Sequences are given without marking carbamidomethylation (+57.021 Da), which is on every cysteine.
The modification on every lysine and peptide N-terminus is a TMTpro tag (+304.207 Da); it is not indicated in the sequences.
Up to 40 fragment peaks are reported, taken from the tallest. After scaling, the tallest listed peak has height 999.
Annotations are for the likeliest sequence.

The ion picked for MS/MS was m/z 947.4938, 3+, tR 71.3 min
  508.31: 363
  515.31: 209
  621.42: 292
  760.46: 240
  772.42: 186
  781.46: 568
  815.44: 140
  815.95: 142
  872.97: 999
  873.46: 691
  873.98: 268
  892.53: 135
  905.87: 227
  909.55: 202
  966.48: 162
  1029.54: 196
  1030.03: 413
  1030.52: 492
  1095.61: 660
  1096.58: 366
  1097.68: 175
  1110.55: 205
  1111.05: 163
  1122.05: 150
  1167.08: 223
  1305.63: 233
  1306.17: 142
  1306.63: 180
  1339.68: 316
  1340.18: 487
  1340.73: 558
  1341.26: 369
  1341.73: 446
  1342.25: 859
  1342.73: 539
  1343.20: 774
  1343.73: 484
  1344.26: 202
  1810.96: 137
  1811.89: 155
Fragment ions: 508.31 is y2, 621.42 is y3, 781.46 is y4, 909.55 is y5, 1095.61 is y6, 1810.96 is y12, 905.87 is y12++, 1122.05 is y13++, 1029.54 is b3, 515.31 is b3++, 815.44 is b8++, 872.97 is b9++, 966.48 is b10++, 1030.03 is b11++, 892.53 is y5-NH3, 1096.58 is y6 iso1, 1811.89 is y12 iso1
Rank 1: YEKPQCQSDWQCLGK selected as M+1, likely, 65%; or YEKPQCQ(deam)SDWQCLGK, long shot, 15%; or YEKPQ(deam)CQSDWQCLGK, long shot, 10%

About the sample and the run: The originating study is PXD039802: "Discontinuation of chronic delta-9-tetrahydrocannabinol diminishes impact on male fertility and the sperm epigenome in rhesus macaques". Species of origin: Macaca mulatta. The sample: run type: fraction series; material: seminal fluid; mixed conditions: pre-THC, moderate THC, heavy THC and post-discontinuation samples plus pooled reference. Enzyme used for proteolysis: trypsin. Instrument for these spectra: Orbitrap Fusion. Expect fragment mass errors of up to 0.5 m/z.